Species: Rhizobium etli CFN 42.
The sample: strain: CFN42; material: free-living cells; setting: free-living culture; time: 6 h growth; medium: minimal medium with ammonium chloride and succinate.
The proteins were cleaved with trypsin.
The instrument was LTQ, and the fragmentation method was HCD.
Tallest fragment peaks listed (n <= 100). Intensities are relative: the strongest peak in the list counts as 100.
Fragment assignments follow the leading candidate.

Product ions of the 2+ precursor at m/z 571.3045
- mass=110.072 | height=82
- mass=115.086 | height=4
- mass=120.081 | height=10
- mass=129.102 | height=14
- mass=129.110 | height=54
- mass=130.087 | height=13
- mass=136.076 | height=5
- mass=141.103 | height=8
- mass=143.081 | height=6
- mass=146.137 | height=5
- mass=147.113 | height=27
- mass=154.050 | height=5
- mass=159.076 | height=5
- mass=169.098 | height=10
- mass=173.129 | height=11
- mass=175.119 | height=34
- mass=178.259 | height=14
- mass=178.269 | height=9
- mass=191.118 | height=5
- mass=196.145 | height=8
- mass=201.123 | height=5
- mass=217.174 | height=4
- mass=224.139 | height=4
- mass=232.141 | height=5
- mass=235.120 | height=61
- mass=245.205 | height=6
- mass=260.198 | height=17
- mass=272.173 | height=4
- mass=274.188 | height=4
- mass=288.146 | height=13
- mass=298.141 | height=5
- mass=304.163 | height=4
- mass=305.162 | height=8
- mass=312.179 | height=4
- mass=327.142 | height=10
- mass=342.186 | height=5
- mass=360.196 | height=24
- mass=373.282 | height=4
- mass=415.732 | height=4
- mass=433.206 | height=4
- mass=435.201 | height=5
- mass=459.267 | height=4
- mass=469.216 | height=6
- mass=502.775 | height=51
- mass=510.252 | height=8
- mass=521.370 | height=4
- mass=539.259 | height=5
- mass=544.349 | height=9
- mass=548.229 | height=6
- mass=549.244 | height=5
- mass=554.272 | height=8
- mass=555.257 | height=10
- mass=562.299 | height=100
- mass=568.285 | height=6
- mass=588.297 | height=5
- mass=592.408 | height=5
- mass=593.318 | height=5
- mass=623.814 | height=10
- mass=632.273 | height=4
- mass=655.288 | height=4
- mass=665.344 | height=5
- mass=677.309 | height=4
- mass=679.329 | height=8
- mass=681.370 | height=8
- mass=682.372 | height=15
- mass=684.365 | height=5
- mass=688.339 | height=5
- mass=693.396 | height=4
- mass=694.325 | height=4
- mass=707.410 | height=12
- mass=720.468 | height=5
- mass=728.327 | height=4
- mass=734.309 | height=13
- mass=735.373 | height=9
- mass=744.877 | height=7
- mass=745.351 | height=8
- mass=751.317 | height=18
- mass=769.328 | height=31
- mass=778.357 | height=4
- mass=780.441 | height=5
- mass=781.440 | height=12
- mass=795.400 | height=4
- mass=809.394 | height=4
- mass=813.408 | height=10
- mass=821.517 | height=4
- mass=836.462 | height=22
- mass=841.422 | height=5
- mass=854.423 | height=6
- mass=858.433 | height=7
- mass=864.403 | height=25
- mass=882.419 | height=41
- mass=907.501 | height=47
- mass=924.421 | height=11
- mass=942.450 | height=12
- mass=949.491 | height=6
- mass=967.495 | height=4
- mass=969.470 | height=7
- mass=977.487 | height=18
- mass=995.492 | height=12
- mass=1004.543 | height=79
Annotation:
  147.113 y1
  260.198 y2
  373.282 y3
  544.349 y5
  707.410 y6
  1004.543 y9
  502.775 y9(2+)
  235.120 b2
  435.201 b4
  655.288 b6
  769.328 b7
  882.419 b8
  995.492 b9
  129.102 y1-18
  130.087 y1-17
  288.146 b3-18
  751.317 b7-18
  864.403 b8-18
  977.487 b9-18
  854.423 a8
  562.299 parent-18(2+)
  141.103 int. PA-28
  169.098 int. PA
  298.141 int. PAE
  632.273 int. PAEYGN
  110.072 imm. H
  136.076 imm. Y
What it could be: {"HPAEYGNLLK": "near certain"}
Mods: none
Precursor error: +1.5 ppm
Cleavages seen: 8 of 9
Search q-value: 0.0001
Taxon: Rhizobium etli